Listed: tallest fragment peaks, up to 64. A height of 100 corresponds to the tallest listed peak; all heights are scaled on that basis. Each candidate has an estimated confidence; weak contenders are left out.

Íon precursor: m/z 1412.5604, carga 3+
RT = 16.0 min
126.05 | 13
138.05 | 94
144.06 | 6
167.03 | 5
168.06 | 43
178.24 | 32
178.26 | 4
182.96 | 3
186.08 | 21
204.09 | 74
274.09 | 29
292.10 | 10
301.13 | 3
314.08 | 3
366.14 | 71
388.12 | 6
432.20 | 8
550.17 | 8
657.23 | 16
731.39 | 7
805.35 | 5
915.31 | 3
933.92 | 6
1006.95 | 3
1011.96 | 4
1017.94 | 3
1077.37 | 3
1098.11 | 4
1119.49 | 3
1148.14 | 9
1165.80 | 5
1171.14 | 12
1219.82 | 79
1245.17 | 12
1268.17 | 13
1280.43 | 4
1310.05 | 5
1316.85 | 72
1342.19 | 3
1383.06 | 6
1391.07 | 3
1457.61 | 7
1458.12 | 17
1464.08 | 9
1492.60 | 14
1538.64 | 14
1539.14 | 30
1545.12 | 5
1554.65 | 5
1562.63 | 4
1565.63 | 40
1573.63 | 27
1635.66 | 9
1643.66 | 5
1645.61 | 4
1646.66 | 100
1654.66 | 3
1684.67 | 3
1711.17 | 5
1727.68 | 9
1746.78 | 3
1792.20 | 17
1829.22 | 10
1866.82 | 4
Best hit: HYTNSSQDVTVPC[+57.0215]R plus an N-glycan near 2571 Da; its composition is open, taking the precursor as the M+1 isotope peak
Confidence: highly likely
Could also be: none
Ion assignments: [(138.05, "ox HexNAc fragment"), (204.09, "ox HexNAc"), (366.14, "ox HexHexNAc"), (168.06, "ox HexNAc-2H2O"), (274.09, "ox NeuAc-H2O"), (186.08, "ox HexNAc-H2O"), (657.23, "ox HexHexNAcNeuAc"), (292.10, "ox NeuAc"), (432.20, "y3"), (731.39, "y6"), (933.92, "Y1++"), (144.06, "ox HexNAc fragment"), (1866.82, "Y1"), (301.13, "b2"), (1006.95, "Y1+Fuc++")]

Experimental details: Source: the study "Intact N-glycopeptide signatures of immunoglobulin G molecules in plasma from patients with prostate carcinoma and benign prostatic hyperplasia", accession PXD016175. The sample was obtained from Homo sapiens. Conditions of this sample: material: blood plasma, purified IgG; clinical group: benign prostatic hyperplasia; extract: HILIC N-glycopeptide enrichment. Protease: trypsin. The spectra come from Orbitrap Fusion Lumos, and fragmentation was by HCD.